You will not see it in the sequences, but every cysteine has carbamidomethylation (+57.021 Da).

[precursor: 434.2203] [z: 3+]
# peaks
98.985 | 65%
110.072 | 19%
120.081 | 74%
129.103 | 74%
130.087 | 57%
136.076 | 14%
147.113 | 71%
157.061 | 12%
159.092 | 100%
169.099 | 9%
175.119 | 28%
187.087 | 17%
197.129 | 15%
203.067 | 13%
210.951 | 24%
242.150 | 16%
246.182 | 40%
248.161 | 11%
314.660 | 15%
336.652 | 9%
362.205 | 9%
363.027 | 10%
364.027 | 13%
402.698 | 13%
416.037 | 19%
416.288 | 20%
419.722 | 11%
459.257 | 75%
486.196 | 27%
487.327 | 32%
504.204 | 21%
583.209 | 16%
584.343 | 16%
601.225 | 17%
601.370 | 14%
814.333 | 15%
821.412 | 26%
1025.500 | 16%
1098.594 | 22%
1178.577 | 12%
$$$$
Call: no peptide assigned
Observed mass: 1299.639 Da

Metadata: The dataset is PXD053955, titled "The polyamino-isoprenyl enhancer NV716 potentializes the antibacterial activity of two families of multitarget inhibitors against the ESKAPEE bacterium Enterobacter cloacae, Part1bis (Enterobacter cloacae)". Origin (species): Enterobacter cloacae. Peptides were produced with trypsin as the protease. The measurements were made on Q Exactive Plus. Processing: isotope clusters collapsed and converted to charge 1; other peaks left as measured.